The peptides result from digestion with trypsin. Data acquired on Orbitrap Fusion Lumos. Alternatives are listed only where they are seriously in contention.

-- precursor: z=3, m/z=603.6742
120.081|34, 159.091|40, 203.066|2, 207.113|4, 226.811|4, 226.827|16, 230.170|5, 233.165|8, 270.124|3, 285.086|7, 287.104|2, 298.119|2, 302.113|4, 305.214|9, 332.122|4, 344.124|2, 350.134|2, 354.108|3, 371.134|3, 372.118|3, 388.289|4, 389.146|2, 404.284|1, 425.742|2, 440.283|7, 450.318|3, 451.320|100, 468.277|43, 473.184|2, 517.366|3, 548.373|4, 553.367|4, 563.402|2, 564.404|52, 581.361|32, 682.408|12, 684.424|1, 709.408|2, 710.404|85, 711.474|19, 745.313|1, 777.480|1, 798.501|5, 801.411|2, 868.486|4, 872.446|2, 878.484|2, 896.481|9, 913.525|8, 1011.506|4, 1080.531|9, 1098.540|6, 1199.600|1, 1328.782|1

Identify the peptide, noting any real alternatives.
{"[+304.2071]-YLEWN[+0.9840]SFLK[+304.2071]": "confident, 99%"}

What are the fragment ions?
y1 +K[+304.2071] at 451.320 | y2 +L at 564.404 | y3 +F at 711.474 | y4 +S at 798.501 | y5 +N[+0.9840] at 913.525 | b1 +[+304.2071]-Y at 468.277 | b2 +L at 581.361 | b3 +E at 710.404 | b4 +W at 896.481 | b5 +N[+0.9840] at 1011.506 | b6 +S at 1098.540 | b6-18 at 1080.531 | a1 at 440.283 | a2 at 553.367 | a3 at 682.408 | a4 at 868.486 | N[+0.9840]S internal at 203.066 | WN[+0.9840] internal at 302.113 | N[+0.9840]SF-18 internal at 332.122 | N[+0.9840]SF internal at 350.134 | WN[+0.9840]S-18 internal at 371.134 | WN[+0.9840]S internal at 389.146 | immonium F at 120.081 | immonium W at 159.091 | whole tag at 305.214